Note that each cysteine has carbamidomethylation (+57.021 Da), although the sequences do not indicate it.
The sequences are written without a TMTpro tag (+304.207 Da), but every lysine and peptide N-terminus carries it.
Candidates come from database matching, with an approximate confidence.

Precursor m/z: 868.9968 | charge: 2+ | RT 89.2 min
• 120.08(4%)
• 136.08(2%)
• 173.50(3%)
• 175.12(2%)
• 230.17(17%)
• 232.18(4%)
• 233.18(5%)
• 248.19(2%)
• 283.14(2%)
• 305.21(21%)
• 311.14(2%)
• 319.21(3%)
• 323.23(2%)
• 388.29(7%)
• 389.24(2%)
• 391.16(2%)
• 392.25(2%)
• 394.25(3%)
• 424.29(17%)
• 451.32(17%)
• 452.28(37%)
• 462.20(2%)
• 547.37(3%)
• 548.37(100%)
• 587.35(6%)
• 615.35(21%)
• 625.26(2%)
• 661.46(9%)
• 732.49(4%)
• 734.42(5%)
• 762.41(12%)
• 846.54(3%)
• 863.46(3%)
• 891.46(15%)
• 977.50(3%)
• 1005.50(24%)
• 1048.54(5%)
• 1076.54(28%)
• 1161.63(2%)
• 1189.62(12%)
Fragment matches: y1 +K 451.32, y2 +P 548.37, y3 +L 661.46, y4 +A 732.49, y5 +N 846.54, b1 +F 452.28, b2 +Y 615.35, b3 +F 762.41, b4 +E 891.46, b5 +N 1005.50, b6 +A 1076.54, b7 +L 1189.62, a1 424.29, a2 587.35, a3 734.42, a4 863.46, a5 977.50, a6 1048.54, a7 1161.63, int YF-28 283.14, int YF 311.14, int FEN 391.16, int FENA 462.20, imm(F) 120.08, imm(Y) 136.08, intact tag 305.21
Call: FYFENALPK
Assignment confidence: 0.99
Chemical formula: C72[13C]14H127N13[15N]4O20
Calculated mass: 1735.9794 Da
Intensity explained: 86%
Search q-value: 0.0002
Species: Rattus norvegicus
Observed mass: 1735.979 Da
Order not fixed by the main ion series: none

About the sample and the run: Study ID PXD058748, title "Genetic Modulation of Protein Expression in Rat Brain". The biological source of the sample is Rattus norvegicus. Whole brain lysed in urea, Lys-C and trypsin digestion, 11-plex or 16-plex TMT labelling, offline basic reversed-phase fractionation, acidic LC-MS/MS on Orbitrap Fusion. Recorded for this sample: material: whole brain. Protein digestion was performed with trypsin. Instrument = Orbitrap Fusion; fragmentation = HCD.